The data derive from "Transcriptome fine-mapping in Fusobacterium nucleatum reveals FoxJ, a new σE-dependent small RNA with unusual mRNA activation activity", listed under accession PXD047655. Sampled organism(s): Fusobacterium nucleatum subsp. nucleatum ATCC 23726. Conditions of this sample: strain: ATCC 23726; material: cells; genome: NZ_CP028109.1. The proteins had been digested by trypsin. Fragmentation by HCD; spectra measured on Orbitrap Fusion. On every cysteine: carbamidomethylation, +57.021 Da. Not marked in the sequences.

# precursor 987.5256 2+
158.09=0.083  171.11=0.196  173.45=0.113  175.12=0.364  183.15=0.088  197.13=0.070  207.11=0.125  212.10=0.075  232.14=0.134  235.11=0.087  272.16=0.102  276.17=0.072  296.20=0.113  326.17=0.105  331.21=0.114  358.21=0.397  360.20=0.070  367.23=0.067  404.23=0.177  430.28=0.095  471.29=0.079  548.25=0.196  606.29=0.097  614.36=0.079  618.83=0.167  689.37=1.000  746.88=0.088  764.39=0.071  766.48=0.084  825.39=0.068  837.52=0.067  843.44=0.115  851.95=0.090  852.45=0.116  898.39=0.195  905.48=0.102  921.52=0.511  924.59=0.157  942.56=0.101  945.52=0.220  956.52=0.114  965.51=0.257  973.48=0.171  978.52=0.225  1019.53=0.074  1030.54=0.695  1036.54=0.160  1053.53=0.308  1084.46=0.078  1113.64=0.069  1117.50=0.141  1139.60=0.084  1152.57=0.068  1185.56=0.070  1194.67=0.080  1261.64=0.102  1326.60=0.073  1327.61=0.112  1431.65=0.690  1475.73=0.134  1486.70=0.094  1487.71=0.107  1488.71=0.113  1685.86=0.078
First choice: VATPIDANRDGASYIVVGR
Estimated confidence: 0.99
Not ruled out: -
PTMs: none | Elemental formula: C85H140N26O28 | Calculated monoisotopic mass: 1973.0330 Da | Mass error: +1.8 ppm | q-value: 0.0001 | Protein match: Orotidine 5'-phosphate decarboxylase (pyrF, Q8RG83) | Protein positions: 192-210 | Protein's organism: Fusobacterium nucleatum | Observed mass: 1973.037 Da | Residues the ladder does not order: V1-A2, P4-I5, A7-R9, G11-I15
Peak labels: y13²⁺ 689.37 | y9 921.52 | y1 175.12 | b10 1053.53 | precursor-H2O²⁺ 978.52 | b2 171.11 | y10 1036.54 | y2 232.14 | y14-NH3 1475.73 | y16²⁺+i 852.45 | y16-NH3²⁺ 843.44 | y3 331.21 | internal-PID 326.17 | b3 272.16 | y4 430.28 | y16²⁺ 851.95 | y14²⁺ 746.88 | y1-NH3 158.09 | y16-NH3 1685.86 | y10-NH3 1019.53 | b8-H2O 764.39